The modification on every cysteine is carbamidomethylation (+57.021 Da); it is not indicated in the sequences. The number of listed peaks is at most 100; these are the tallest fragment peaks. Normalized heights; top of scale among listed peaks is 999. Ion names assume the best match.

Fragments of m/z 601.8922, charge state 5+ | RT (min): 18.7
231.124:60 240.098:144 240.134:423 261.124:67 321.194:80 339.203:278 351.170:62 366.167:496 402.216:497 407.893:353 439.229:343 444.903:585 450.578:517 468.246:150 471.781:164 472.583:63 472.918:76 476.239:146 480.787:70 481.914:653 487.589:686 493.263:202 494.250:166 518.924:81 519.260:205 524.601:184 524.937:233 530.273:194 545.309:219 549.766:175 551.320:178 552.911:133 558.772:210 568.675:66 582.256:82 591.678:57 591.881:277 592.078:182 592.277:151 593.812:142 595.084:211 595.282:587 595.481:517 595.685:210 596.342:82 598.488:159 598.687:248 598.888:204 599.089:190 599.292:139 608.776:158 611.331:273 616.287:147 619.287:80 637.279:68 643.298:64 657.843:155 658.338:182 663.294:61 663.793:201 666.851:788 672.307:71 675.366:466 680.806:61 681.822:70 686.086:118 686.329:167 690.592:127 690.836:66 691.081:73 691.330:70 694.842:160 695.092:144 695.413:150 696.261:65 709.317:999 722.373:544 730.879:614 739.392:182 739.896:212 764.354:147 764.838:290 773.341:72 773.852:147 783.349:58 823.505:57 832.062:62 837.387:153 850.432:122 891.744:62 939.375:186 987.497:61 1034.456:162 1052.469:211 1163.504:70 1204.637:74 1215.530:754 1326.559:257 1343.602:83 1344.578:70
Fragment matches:
y3	366.167
y6	722.373
y7	850.432
y8	987.497
y8++	494.250
y9++	558.772
y10++	616.287
y11++	680.806
y12++	709.317
y13++	773.341
b2	240.134
b3	339.203
b4	468.246
b5	596.342
b6	695.413
b7	823.505
b8++	480.787
b9++	545.309
b10	1204.637
b10+++	402.216
b11++	666.851
b11+++	444.903
b12++	730.879
b12+++	487.589
b13+++	530.273
y9-H2O++	549.766
y13-NH3++	764.838
b3-H2O	321.194
b8-H2O++	471.781
b10-H2O++	593.812
b11-H2O++	657.843
b11-NH3++	658.338
parent-NH3^5	598.488
YP internal	261.124
parent-NH3^5 M+1	598.687
parent-NH3^5 M+2	598.888
parent-NH3^5 M+3	599.089
First choice: (pyro)-QKVEKVKHEDQQQGEDEHQDKIYPS
Conf.: 99%
Close rivals: none close
PTMs: cyclisation to pyroglutamate on the N-terminus | Mass error: +2.8 ppm | Explained intensity: 46% | Organism: Homo sapiens | Precursor neutral mass: 3004.425 Da | Order not fixed by the main ion series: Q1-K2, D20-I22, Y23-S25

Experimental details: The sample was obtained from Homo sapiens. Breast milk peptide extracts analysed by HPLC-high resolution MS/MS on a Q Exactive instrument; peptides matched to bovine milk proteins. Sample details: material: breast milk. Peptides were fragmented with HCD.